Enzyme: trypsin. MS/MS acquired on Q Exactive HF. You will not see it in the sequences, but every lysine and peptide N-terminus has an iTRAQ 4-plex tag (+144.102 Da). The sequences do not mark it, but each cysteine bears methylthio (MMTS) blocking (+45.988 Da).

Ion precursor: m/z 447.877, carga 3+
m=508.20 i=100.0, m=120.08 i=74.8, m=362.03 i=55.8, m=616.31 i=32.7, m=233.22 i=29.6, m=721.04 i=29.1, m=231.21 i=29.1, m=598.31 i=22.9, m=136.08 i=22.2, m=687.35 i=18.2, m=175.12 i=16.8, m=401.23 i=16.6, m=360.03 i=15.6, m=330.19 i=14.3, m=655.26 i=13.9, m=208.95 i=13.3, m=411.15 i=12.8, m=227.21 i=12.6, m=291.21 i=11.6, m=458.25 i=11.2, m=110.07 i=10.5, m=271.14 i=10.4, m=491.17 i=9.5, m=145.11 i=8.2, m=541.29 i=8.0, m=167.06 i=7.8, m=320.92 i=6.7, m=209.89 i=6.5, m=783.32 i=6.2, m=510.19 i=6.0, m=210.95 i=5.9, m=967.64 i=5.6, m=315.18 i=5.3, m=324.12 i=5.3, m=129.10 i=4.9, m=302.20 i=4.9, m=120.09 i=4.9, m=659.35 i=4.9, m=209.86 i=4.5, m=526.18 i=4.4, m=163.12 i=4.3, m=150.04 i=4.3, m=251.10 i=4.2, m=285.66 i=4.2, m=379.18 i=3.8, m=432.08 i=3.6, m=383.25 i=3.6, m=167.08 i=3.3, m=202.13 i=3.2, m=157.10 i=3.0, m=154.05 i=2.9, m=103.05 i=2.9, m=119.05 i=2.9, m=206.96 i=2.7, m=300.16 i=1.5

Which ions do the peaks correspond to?
120.08,F immonium
145.11,tag ion
154.05,y2-NH3^2+
175.12,y1
202.13,b1
302.20,a2
324.12,y2
330.19,b2
401.23,b3
411.15,y3
458.25,b4
491.17,y4-NH3
508.20,y4
541.29,b5-H2O
598.31,b6-H2O
616.31,b6
655.26,y5
659.35,a7
687.35,b7
783.32,y7

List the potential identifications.
GQAGTGAFPSCR
Conf.: 99%

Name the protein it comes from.
Alpha-amylase inhibitor 0.53 (P01084, Triticum aestivum), residues 73 to 84 (not unique: other genes encoding it, 17).

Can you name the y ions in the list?
y1, y2, y3, y4, y5 and y7.